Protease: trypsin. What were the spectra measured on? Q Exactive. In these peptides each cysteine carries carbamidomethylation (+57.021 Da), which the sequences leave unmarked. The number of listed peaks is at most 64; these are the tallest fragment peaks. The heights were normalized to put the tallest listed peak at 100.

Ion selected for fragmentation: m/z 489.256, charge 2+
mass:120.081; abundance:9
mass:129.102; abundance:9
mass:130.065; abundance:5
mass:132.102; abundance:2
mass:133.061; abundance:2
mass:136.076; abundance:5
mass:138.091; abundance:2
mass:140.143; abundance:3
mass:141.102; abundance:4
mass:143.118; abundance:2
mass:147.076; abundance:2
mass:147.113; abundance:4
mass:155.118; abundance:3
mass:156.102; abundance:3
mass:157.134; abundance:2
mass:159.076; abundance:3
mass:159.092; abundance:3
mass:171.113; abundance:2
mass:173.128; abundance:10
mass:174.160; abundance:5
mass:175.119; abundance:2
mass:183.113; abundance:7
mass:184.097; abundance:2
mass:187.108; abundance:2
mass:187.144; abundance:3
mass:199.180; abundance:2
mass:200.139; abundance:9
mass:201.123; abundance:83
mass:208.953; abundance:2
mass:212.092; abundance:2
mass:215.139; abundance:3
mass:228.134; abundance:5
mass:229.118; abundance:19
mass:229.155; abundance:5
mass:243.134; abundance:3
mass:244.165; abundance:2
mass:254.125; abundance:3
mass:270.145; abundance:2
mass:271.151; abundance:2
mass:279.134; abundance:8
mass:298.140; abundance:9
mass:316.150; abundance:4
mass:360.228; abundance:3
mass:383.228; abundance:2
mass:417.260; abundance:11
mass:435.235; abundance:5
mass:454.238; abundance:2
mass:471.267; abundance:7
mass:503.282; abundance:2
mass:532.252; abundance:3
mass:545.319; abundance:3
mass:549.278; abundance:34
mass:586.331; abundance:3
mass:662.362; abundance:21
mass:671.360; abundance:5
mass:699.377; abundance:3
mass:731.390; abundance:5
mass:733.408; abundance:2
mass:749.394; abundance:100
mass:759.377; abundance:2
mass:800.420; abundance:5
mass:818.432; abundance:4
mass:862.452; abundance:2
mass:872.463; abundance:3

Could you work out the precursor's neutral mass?
The neutral mass is 976.497 Da, from (m/z − 1.00728) × 2.

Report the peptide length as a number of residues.
8 residues.

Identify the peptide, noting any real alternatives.
DLSLNRPY, 0.99

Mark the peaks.
279.134  y2
435.235  y3
549.278  y4
662.362  y5
749.394  y6
229.118  b2
316.150  b3
699.377  b6
532.252  y4-NH3
731.390  y6-H2O
298.140  b3-H2O
201.123  a2
200.139  internal LN-CO
228.134  internal LN
271.151  internal NR
471.267  internal SLNR
136.076  Imm-Y

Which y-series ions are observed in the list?
y2, y3, y4, y5 and y6.

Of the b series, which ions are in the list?
b2, b3 and b6.

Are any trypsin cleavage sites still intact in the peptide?
None present.